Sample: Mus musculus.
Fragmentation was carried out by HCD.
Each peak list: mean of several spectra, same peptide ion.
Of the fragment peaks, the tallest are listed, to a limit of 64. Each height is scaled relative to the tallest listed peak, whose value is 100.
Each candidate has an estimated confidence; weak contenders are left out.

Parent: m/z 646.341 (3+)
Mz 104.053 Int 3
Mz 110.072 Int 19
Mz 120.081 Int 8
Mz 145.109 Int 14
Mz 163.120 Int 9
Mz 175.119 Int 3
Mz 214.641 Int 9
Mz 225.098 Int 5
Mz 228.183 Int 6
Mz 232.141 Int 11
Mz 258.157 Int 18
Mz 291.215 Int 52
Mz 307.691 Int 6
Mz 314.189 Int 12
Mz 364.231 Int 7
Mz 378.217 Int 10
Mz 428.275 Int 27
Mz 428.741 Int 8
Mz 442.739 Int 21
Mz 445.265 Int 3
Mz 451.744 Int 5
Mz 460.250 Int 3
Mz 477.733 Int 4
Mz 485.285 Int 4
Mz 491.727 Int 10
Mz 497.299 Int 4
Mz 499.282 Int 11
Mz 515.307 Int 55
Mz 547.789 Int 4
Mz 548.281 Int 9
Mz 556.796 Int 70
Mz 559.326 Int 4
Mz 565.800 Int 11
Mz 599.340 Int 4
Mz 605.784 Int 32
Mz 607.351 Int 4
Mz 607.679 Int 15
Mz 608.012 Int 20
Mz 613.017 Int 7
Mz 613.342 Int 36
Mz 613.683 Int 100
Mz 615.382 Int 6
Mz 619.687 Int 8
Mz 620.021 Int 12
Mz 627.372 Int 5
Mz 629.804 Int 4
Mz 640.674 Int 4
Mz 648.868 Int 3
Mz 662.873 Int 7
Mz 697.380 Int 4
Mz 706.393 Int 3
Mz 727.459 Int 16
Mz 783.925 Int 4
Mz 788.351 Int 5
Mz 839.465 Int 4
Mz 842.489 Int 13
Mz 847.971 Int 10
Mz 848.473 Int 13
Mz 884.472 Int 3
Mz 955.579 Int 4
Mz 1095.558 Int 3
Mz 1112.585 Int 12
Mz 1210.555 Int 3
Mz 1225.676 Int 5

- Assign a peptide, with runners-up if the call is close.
  (+144.10)-SGRLS(+79.97)QELDLVSHK(+144.10)
ID confidence: very high

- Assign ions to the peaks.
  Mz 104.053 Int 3 n/a
Mz 110.072 Int 19 imm H
Mz 120.081 Int 8 n/a
Mz 145.109 Int 14 whole tag
Mz 163.120 Int 9 n/a
Mz 175.119 Int 3 n/a
Mz 214.641 Int 9 y(2)^2+
Mz 225.098 Int 5 internal SH
Mz 228.183 Int 6 n/a
Mz 232.141 Int 11 b(1)
Mz 258.157 Int 18 y(3)^2+
Mz 291.215 Int 52 y(1)
Mz 307.691 Int 6 y(4)^2+
Mz 314.189 Int 12 b(5)-H3PO4^2+
Mz 364.231 Int 7 y(5)^2+
Mz 378.217 Int 10 b(6)-H3PO4^2+
Mz 428.275 Int 27 y(2)
Mz 428.741 Int 8 n/a
Mz 442.739 Int 21 b(7)-H3PO4^2+
Mz 445.265 Int 3 b(3)
Mz 451.744 Int 5 n/a
Mz 460.250 Int 3 n/a
Mz 477.733 Int 4 n/a
Mz 485.285 Int 4 n/a
Mz 491.727 Int 10 b(7)^2+
Mz 497.299 Int 4 y(3)-H2O
Mz 499.282 Int 11 b(8)-H3PO4^2+
Mz 515.307 Int 55 y(3)
Mz 547.789 Int 4 n/a
Mz 548.281 Int 9 n/a
Mz 556.796 Int 70 b(9)-H3PO4^2+
Mz 559.326 Int 4 n/a
Mz 565.800 Int 11 n/a
Mz 599.340 Int 4 n/a
Mz 605.784 Int 32 b(9)^2+
Mz 607.351 Int 4 n/a
Mz 607.679 Int 15 n/a
Mz 608.012 Int 20 n/a
Mz 613.017 Int 7 n/a
Mz 613.342 Int 36 b(10)-H3PO4^2+
Mz 613.683 Int 100 p-H3PO4^3+
Mz 615.382 Int 6 n/a
Mz 619.687 Int 8 n/a
Mz 620.021 Int 12 n/a
Mz 627.372 Int 5 b(5)-H3PO4
Mz 629.804 Int 4 n/a
Mz 640.674 Int 4 n/a
Mz 648.868 Int 3 n/a
Mz 662.873 Int 7 b(11)-H3PO4^2+
Mz 697.380 Int 4 n/a
Mz 706.393 Int 3 b(12)-H3PO4^2+
Mz 727.459 Int 16 y(5)
Mz 783.925 Int 4 n/a
Mz 788.351 Int 5 n/a
Mz 839.465 Int 4 n/a
Mz 842.489 Int 13 y(6)
Mz 847.971 Int 10 n/a
Mz 848.473 Int 13 n/a
Mz 884.472 Int 3 b(7)-H3PO4
Mz 955.579 Int 4 y(7)
Mz 1095.558 Int 3 n/a
Mz 1112.585 Int 12 b(9)-H3PO4
Mz 1210.555 Int 3 b(9)
Mz 1225.676 Int 5 b(10)-H3PO4

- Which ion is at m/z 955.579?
  The signal at m/z 955.579 corresponds to y(7), namely the last 7 residues (LDLVSHK), charge 1+.

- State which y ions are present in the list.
  y1, y2, y3, y4, y5, y6 and y7.

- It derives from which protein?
  Nucleobindin-2 (Nucb2, P81117), residues 85 to 98.

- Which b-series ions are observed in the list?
  b1, b3, b7 and b9.